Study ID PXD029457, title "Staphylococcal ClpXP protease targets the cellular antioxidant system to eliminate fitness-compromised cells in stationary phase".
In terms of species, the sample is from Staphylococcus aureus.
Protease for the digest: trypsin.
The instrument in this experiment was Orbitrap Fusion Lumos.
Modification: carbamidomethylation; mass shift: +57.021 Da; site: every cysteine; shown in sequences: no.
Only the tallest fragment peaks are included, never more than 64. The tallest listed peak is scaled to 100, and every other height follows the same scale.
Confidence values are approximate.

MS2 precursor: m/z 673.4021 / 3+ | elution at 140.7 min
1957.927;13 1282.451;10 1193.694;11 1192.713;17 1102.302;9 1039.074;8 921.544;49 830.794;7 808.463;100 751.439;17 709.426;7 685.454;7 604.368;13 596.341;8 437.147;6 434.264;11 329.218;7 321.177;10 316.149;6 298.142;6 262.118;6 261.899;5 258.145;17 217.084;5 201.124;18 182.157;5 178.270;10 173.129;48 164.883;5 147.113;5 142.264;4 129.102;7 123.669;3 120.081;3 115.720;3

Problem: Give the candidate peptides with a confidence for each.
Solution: SIGVASVLVGTLIGFGLLSSK - confident

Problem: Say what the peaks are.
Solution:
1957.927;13[unknown] 1282.451;10[unknown] 1193.694;11[unknown] 1192.713;17[unknown] 1102.302;9[unknown] 1039.074;8[unknown] 921.544;49[y_9] 830.794;7[unknown] 808.463;100[y_8] 751.439;17[y_7] 709.426;7[b_8-H2O] 685.454;7[unknown] 604.368;13[y_6] 596.341;8[b_7-H2O] 437.147;6[unknown] 434.264;11[y_4] 329.218;7[unknown] 321.177;10[y_3] 316.149;6[unknown] 298.142;6[unknown] 262.118;6[GFG internal] 261.899;5[unknown] 258.145;17[b_3] 217.084;5[unknown] 201.124;18[b_2] 182.157;5[unknown] 178.270;10[unknown] 173.129;48[a_2] 164.883;5[unknown] 147.113;5[y_1] 142.264;4[unknown] 129.102;7[y_1-H2O] 123.669;3[unknown] 120.081;3[imm. F] 115.720;3[unknown]

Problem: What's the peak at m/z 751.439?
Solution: The peak at m/z 751.439 is the ion y_7, which here means the last 7 residues (FGLLSSK), charge 1+.

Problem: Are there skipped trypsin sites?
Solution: The peptide contains none.

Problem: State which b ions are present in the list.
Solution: b2 and b3.